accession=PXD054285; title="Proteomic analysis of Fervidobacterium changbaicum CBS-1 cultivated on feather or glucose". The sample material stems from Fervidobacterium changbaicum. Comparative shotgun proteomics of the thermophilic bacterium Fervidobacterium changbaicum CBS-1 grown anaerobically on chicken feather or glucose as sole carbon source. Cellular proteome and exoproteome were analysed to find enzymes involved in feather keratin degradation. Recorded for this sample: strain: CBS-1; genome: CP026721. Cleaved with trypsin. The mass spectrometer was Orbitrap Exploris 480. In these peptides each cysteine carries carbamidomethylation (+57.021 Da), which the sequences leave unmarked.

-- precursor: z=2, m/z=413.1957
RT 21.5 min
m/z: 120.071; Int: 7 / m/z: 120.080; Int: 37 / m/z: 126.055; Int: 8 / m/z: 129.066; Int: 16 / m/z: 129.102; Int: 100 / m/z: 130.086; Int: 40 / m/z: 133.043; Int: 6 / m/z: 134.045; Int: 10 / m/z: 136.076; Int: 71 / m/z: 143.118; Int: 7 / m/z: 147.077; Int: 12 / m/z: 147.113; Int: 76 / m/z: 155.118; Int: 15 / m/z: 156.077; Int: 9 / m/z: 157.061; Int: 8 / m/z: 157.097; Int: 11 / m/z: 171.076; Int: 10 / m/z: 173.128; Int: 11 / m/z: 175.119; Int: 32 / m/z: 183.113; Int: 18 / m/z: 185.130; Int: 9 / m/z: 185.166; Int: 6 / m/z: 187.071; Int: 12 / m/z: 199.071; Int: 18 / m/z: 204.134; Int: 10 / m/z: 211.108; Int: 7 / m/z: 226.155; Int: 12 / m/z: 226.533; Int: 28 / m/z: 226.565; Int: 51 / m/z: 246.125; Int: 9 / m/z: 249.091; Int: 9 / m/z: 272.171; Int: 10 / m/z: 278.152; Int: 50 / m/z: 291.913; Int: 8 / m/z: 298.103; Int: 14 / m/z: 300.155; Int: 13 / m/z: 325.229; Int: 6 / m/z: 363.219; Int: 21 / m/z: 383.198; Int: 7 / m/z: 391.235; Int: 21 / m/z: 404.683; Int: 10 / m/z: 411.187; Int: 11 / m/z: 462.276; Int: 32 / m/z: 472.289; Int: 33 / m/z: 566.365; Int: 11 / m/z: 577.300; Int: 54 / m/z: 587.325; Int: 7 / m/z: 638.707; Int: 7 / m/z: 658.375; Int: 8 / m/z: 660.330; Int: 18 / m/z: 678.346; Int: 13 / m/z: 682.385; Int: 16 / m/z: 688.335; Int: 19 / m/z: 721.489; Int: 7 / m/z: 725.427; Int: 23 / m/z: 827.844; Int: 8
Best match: M(+15.99)TDALMK (high)
PTMs: oxidation on M1 | Molecular formula: C33H60N8O12S2 | Mass error: -0.4 ppm | Observed mass: 824.377 Da | Cleavage: one end was not made by the enzyme
Annotation: 129.102 y1-H2O, 130.086 y1-NH3, 147.113 y1, 249.091 b2, 278.152 y2, 300.155 DAL internal, 391.235 y3, 404.683 precursor-NH3 2+, 462.276 y4, 577.300 y5, 660.330 y6-H2O, 678.346 y6